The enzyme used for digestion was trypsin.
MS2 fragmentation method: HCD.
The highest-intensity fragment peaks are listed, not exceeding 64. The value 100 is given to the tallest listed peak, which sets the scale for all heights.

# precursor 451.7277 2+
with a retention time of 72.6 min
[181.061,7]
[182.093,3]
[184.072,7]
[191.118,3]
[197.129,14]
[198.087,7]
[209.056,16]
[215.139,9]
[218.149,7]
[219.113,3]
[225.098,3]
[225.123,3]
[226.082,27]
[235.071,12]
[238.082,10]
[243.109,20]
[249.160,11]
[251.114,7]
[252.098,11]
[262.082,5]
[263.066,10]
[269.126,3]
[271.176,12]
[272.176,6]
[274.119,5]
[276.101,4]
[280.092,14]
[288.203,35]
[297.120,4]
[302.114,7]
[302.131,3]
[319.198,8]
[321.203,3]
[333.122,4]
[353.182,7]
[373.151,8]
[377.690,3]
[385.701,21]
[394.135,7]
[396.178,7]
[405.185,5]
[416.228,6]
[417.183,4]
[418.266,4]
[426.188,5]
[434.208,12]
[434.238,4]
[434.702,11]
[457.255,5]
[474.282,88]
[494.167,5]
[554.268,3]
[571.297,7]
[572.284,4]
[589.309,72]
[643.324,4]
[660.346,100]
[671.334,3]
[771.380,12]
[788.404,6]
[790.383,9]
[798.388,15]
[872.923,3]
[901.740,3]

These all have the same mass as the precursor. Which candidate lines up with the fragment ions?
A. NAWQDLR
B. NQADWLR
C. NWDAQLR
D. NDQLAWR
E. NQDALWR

B
Matched ions (b and y): 2 for A, 6 for B, 2 for C, 1 for D and 4 for E.

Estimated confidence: 0.99
Peak labels: y2 +LR (288.203), y3 +W (474.282), y4 +D (589.309), y5 +A (660.346), y6 +Q (788.404), b2 +NQ (243.109), y2-NH3 (271.176), y3-NH3 (457.255), y4-H2O (571.297), y4-NH3 (572.284), y5-NH3 (643.324), y6-NH3 (771.380), y6-H2O(2+) (385.701), b2-H2O (225.098), b2-NH3 (226.082), b3-NH3 (297.120), DW-CO internal (274.119), DW internal (302.114), ADW internal (373.151)